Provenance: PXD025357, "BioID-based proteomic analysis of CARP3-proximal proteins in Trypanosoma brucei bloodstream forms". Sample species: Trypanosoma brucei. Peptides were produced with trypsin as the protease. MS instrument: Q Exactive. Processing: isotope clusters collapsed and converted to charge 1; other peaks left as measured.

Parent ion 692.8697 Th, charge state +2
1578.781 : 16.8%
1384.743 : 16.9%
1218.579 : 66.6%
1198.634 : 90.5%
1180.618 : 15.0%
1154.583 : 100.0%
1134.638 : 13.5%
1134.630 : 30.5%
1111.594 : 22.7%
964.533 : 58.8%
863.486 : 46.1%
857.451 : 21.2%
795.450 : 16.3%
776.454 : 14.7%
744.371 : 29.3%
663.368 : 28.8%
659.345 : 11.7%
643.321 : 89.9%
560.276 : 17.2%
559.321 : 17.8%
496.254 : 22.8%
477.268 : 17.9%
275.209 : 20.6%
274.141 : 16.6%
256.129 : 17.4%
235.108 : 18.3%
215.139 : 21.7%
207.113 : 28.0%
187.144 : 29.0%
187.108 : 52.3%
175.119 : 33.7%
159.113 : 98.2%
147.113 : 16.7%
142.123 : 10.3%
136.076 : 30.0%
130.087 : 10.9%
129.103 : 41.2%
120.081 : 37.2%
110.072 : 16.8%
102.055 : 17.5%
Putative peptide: SVSFTSLSVSDKK (99%)
Mods: none
Mass error: +0.2 ppm
Bond coverage: 9 of 12
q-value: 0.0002
Protein: Uncharacterized protein (Tb07.27M11.720, Q57WQ8)
Position in protein: 1261-1273
Observed mass: 1383.725 Da
Residues whose order the peaks leave open: S1-V2, S8-V9, S10-D11
Peak assignments:
1578.781 : 16.8% = none
1384.743 : 16.9% = precursor
1218.579 : 66.6% = none
1198.634 : 90.5% = y11
1180.618 : 15.0% = y11-H2O
1154.583 : 100.0% = none
1134.638 : 13.5% = none
1134.630 : 30.5% = none
1111.594 : 22.7% = y10
964.533 : 58.8% = y9
863.486 : 46.1% = y8
857.451 : 21.2% = none
795.450 : 16.3% = none
776.454 : 14.7% = y7
744.371 : 29.3% = none
663.368 : 28.8% = y6
659.345 : 11.7% = none
643.321 : 89.9% = none
560.276 : 17.2% = none
559.321 : 17.8% = none
496.254 : 22.8% = none
477.268 : 17.9% = y4
275.209 : 20.6% = y2
274.141 : 16.6% = b3
256.129 : 17.4% = b3-H2O
235.108 : 18.3% = internal-SF
215.139 : 21.7% = none
207.113 : 28.0% = internal-SF-CO
187.144 : 29.0% = none
187.108 : 52.3% = b2
175.119 : 33.7% = none
159.113 : 98.2% = a2
147.113 : 16.7% = y1
142.123 : 10.3% = none
136.076 : 30.0% = none
130.087 : 10.9% = y1-NH3
129.103 : 41.2% = y1-H2O
120.081 : 37.2% = immonium F
110.072 : 16.8% = none
102.055 : 17.5% = none